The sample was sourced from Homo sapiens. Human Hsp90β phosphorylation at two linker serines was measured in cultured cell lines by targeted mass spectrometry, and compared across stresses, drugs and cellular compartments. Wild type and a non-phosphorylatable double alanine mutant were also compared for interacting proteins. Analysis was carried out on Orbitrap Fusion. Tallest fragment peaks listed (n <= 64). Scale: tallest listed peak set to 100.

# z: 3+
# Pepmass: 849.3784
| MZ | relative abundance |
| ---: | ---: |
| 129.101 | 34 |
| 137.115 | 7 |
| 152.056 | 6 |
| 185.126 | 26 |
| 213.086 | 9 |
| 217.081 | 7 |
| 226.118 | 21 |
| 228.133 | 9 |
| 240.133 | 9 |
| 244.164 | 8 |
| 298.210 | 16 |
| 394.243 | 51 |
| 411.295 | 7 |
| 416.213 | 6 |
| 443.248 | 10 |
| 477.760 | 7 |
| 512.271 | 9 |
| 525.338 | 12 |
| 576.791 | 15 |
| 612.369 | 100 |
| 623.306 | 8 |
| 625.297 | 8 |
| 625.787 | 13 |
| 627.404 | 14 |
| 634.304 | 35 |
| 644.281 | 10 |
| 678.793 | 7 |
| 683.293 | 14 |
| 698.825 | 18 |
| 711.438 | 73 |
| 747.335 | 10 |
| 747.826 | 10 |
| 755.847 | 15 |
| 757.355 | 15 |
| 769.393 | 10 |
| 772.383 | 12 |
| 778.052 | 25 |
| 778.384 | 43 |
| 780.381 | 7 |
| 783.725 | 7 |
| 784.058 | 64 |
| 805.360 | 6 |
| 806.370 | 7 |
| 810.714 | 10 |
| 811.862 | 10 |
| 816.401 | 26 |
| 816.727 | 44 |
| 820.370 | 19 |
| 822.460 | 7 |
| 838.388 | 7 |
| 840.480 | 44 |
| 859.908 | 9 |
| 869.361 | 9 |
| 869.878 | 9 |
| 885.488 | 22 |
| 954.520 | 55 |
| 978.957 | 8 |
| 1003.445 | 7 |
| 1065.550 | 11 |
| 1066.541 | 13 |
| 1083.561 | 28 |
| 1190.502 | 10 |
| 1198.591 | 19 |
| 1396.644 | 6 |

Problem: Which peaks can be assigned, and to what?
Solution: 185.13 -> y1 +R[+10.0083], 298.21 -> y2 +L, 411.30 -> y3 +I, 525.34 -> y4 +N, 612.37 -> y5 +S, 711.44 -> y6 +V, 840.48 -> y7 +E, 954.52 -> y8 +N, 477.76 -> y8++, 1083.56 -> y9 +E, 1198.59 -> y10 +D, 747.83 -> y12++ +S[+79.9663]E, 228.13 -> b2 +VQ, 394.24 -> b3 +R[+10.0083], 627.40 -> b5 +PK[+8.0142], 885.49 -> b7 +EE, 443.25 -> b7++, 1065.55 -> y9-H2O, 1066.54 -> y9-NH3, 1396.64 -> y12-H3PO4, 698.83 -> y12-H3PO4++, 683.29 -> b11-H3PO4++, 869.36 -> b14-H3PO4++

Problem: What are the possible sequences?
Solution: VQR[+10.0083]PK[+8.0142]EES[+79.9663]S[+79.9663]EDENEVSNILR[+10.0083] [confident]

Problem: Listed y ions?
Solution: y1, y2, y3, y4, y5, y6, y7, y8, y9, y10 and y12.